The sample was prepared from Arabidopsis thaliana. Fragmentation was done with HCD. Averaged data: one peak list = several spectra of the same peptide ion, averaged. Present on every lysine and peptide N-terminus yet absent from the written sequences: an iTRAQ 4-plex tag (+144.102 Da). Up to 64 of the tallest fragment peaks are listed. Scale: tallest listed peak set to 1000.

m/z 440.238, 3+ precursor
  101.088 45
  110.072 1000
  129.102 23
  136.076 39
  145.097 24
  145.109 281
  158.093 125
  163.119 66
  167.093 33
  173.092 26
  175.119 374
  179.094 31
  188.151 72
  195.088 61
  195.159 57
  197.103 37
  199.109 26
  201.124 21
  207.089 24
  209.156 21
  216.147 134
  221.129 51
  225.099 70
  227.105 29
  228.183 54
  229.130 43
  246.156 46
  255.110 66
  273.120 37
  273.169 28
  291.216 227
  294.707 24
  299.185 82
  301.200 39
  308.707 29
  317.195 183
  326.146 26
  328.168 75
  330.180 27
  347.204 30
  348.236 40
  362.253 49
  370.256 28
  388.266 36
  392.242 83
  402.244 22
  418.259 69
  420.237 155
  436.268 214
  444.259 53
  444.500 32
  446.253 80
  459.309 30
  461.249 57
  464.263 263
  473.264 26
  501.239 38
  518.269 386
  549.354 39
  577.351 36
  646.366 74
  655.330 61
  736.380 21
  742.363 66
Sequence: ATFISHGNTAR (confidence 99%)
Formula: C54[13C]3H91N18[15N]O17 | Calculated monoisotopic mass: 1317.6911 Da | Backbone bonds with an ion: 10 of 10 | Residues whose order the peaks leave open: none
Interpreted peaks: imm(H) 110.072 | int(TA-CO) 145.097 | intact tag 145.109 | y1-NH3 158.093 | int(HG-CO) 167.093 | int(TA) 173.092 | y1 175.119 | a1 188.151 | int(HG) 195.088 | int(SH-CO) 197.103 | int(IS) 201.124 | int(SH-H2O) 207.089 | b1 216.147 | int(SH) 225.099 | y2-NH3 229.130 | y2 246.156 | int(GNT-H2O) 255.110 | int(GNT) 273.120 | b2-H2O 299.185 | b2 317.195 | y6++ 328.168 | y3-NH3 330.180 | y3 347.204 | a3 436.268 | b3-H2O 446.253 | y4 461.249 | b3 464.263 | y5-NH3 501.239 | y5 518.269 | a4 549.354 | b4 577.351 | b5-H2O 646.366 | y6 655.330 | y7 742.363